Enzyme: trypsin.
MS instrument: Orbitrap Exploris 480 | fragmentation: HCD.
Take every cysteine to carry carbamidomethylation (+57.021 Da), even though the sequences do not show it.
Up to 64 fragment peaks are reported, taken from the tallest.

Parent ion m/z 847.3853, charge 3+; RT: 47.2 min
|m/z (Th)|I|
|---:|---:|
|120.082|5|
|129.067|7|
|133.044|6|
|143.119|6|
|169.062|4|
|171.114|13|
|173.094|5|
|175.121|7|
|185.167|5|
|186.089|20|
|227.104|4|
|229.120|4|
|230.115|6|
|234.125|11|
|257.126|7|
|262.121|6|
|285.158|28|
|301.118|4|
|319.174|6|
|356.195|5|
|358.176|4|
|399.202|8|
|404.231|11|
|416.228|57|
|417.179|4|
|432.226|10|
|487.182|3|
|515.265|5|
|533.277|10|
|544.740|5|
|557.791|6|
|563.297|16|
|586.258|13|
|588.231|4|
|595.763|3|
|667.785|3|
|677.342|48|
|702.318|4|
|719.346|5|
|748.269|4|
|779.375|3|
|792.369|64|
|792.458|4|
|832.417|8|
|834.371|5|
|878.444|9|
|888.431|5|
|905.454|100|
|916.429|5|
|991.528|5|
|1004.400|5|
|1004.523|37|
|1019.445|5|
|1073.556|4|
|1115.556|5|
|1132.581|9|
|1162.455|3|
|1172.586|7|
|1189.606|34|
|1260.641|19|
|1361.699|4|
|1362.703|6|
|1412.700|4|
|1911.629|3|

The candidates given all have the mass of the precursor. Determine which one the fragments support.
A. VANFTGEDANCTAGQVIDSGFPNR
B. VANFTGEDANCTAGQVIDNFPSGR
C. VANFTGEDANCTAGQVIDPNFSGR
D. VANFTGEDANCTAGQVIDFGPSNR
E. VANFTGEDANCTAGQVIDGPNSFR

Answer: B

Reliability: 0.99
Fragment ions:
ion	m/z
immonium F	120.082
internal AG	129.067
immonium C(cam)	133.044
a2	143.119
b2	171.114
internal TA	173.094
y1	175.121
internal AN	186.089
internal ID	229.120
internal TAG	230.115
internal NF-CO	234.125
internal AGQ	257.126
internal NF	262.121
b3	285.158
internal DAN	301.118
y3	319.174
internal AGQV	356.195
internal TAGQ	358.176
y4-NH3	399.202
a4	404.231
y4	416.228
b4	432.226
b5-H2O	515.265
b5	533.277
y10-H2O++	557.791
y5	563.297
y6	677.342
b7-NH3	702.318
b7	719.346
y7	792.369
b8	834.371
y8-NH3	888.431
y8	905.454
y9	1004.523
b10	1019.445
y10-NH3	1115.556
y10	1132.581
b11-NH3	1162.455
y11-NH3	1172.586
y11	1189.606
y12	1260.641
y13	1361.699
y13 isotope	1362.703